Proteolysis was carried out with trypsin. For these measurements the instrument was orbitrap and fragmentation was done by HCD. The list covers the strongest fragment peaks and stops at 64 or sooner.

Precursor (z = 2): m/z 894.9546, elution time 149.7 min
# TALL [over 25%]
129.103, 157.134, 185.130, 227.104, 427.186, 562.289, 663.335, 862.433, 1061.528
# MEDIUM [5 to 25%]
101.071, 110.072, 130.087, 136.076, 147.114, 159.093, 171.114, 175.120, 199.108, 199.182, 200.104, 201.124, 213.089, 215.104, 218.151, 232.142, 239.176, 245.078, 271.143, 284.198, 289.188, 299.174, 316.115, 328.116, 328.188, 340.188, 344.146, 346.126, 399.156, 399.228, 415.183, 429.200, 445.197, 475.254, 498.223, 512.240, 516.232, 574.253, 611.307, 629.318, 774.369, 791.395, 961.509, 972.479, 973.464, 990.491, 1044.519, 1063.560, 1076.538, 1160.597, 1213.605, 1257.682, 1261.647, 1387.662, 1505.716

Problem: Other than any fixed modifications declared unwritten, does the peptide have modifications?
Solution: No modifications to list.

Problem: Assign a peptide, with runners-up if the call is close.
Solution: ALVDETVAQAQTSGEAAK
ID confidence: high

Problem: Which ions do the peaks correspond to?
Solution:
101.071  imm(Q)
129.103  y1-H2O
130.087  y1-NH3
147.114  y1
157.134  a2
171.114  VA internal
185.130  b2
200.104  AQ internal
201.124  y2-NH3
215.104  VD internal
218.151  y2
245.078  DE internal
271.143  AQA internal
284.198  b3
289.188  y3
299.174  VAQ internal
328.116  DET-H2O internal
328.188  LVD internal
344.146  VDE internal
346.126  DET internal
399.228  b4
445.197  VDET internal
475.254  y5
562.289  y6
611.307  b6-H2O
629.318  b6
663.335  y7
774.369  y8-NH3
791.395  y8
862.433  y9
972.479  y10-H2O
973.464  y10-NH3
990.491  y10
1061.528  y11
1160.597  y12
1261.647  y13
1505.716  y15